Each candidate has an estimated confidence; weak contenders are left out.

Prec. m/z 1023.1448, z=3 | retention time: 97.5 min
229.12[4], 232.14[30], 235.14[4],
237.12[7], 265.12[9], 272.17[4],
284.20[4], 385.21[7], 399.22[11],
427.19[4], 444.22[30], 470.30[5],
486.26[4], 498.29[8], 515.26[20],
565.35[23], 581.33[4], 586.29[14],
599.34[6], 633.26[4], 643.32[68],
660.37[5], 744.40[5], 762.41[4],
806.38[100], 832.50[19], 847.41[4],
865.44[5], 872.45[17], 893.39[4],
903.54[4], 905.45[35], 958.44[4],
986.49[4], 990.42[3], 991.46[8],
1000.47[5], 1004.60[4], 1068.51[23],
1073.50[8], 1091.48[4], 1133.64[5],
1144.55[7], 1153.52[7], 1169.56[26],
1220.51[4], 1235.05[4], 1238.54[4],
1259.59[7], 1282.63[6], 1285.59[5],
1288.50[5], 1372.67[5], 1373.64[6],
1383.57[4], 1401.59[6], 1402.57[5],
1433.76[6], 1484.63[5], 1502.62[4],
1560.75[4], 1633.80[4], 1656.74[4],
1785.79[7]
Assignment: unidentified
Measured neutral mass: 3066.413 Da

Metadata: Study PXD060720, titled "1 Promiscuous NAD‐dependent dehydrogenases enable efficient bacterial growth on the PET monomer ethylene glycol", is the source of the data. The sample was obtained from Paracoccus denitrificans SD1. Conditions of this sample: material: cells. The enzyme used for digestion was trypsin. Mass spectrometer Orbitrap Exploris 480, fragmentation HCD.